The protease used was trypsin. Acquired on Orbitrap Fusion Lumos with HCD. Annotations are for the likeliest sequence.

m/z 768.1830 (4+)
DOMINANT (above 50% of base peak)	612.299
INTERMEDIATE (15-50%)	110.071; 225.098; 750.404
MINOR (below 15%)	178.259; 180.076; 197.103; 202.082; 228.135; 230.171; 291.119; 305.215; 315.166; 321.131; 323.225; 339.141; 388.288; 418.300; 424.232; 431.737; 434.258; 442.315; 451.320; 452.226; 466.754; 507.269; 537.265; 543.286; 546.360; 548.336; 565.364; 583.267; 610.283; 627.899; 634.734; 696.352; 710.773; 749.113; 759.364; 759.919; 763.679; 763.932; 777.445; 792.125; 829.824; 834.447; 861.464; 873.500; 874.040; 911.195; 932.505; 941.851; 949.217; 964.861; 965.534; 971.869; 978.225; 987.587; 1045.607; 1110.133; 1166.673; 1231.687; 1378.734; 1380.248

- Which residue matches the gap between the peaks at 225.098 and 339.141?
  The match is asparagine (N): gap 114.043, residue mass 114.043.

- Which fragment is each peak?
  451.320 is y1, 442.315 is y2++, 627.899 is y5++, 634.734 is y8+++, 710.773 is y10+++, 749.113 is y11+++, 792.125 is y12+++, 829.824 is y13+++, 873.500 is y14+++, 911.195 is y15+++, 949.217 is y16+++, 978.225 is y17+++, 225.098 is b2, 339.141 is b3, 452.226 is b4, 583.267 is b5, 696.352 is b6, 321.131 is b3-H2O, 197.103 is a2, 424.232 is a4, 763.679 is precursor-H2O++++, 763.932 is precursor-NH3++++, 315.166 is int SNL, 777.445 is int K[TMTpro]SQE, 110.071 is imm H, 305.215 is whole tag

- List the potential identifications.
  HSNLMLEDLDK[TMTpro]SQEEIK[TMTpro]K[TMTpro] [99%]

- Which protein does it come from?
  Protein 4.1 (Epb41, P48193), residues 657 to 674.

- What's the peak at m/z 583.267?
  m/z: 583.267 | Ion: b5 | Description: the first 5 residues (HSNLM), charge 1+